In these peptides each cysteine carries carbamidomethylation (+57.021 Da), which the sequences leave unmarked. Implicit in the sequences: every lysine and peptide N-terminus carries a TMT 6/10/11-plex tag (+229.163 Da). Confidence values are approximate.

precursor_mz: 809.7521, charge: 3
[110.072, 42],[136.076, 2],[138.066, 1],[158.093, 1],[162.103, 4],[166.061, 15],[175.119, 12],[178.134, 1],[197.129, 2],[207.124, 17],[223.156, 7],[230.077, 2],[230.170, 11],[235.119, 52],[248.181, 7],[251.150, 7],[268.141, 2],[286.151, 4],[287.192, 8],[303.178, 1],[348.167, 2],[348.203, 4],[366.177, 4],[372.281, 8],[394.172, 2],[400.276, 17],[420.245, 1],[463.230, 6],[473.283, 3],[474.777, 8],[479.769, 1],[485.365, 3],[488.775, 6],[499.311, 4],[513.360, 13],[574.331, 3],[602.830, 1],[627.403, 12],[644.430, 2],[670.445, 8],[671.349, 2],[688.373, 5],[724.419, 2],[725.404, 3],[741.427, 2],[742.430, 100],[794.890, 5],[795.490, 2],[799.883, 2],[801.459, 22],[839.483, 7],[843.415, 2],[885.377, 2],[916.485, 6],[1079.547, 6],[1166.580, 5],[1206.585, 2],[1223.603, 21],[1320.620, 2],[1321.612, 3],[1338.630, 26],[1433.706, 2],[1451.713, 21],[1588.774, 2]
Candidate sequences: {"GLINDPHLDGSYDINTGIQR": 0.99}
Modified residues: only the fixed ones
Mass error: -2.0 ppm
Share of listed intensity explained: 88%
Bond coverage: 18 of 19
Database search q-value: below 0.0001
From protein: Phospho-2-dehydro-3-deoxyheptonate aldolase (SEB0024, Q935X2)
Residues: 105-124
Order not fixed by the main ion series: G17-I18
Marked peaks: 175.12 is y1, 303.18 is y2, 473.28 is y4, 574.33 is y5, 688.37 is y6, 801.46 is y7, 916.49 is y8, 1079.55 is y9, 1166.58 is y10, 1223.60 is y11, 1338.63 is y12, 1451.71 is y13, 1588.77 is y14, 794.89 is y14²⁺, 843.42 is y15²⁺, 287.19 is b1, 400.28 is b2, 513.36 is b3, 627.40 is b4, 742.43 is b5, 839.48 is b6, 488.78 is b7²⁺, 602.83 is b9²⁺, 158.09 is y1-NH3, 286.15 is y2-NH3, 671.35 is y6-NH3, 1206.59 is y11-NH3, 1320.62 is y12-H2O, 1321.61 is y12-NH3, 1433.71 is y13-H2O, 724.42 is b5-H2O, 725.40 is b5-NH3, 479.77 is b7-H2O²⁺, 372.28 is a2, 485.37 is a3, 207.12 is internal PH-CO, 223.16 is internal HL-CO, 230.08 is internal ND, 235.12 is internal PH, 251.15 is internal HL, 348.20 is internal PHL, 366.18 is internal HLD, 463.23 is internal DPHL, 110.07 is Imm-H, 136.08 is Imm-Y, 230.17 is cleaved tag

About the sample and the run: Organism: Synechococcus elongatus PCC 7942 = FACHB-805. The sample: strain: PCC 7942; method: TMT labelling, nanoLC-MS/MS Q Exactive HF-X, HCD DDA; mixed conditions: uninduced, 2 h induced, 4 h induced degron system (3 replicates each). Digested with trypsin.